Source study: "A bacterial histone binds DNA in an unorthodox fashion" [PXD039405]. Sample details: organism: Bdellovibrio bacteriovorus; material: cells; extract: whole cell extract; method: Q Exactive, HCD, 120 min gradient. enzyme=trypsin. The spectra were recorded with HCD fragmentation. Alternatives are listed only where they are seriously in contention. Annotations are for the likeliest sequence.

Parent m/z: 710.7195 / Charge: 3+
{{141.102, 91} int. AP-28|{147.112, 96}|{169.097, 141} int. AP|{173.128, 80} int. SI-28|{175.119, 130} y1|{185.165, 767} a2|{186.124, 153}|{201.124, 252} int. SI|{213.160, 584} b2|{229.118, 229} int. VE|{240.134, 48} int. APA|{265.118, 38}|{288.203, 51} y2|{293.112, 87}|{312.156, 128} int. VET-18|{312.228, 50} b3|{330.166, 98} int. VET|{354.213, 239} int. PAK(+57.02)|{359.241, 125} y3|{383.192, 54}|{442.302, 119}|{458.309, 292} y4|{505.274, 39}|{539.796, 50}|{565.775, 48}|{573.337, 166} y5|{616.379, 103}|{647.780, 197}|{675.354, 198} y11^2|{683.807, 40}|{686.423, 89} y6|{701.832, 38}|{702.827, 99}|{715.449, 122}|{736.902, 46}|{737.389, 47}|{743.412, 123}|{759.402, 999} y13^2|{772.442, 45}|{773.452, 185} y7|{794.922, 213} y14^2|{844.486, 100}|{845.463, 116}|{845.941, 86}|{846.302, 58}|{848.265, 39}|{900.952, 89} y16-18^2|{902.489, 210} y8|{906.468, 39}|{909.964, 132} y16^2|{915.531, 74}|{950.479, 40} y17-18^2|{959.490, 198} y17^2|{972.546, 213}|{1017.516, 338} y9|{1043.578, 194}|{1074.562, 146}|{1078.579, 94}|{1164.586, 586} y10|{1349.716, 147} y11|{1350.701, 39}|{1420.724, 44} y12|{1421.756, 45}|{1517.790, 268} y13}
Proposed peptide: LVVETAPAK(+57.02)FDESIDVALR [0.90]
PTMs: carbamidomethylation on K9
Calculated monoisotopic mass: 2129.1368 Da
Cleavages seen: 16 of 18
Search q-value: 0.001
Organism: Bdellovibrio bacteriovorus
Neutral mass: 2129.137 Da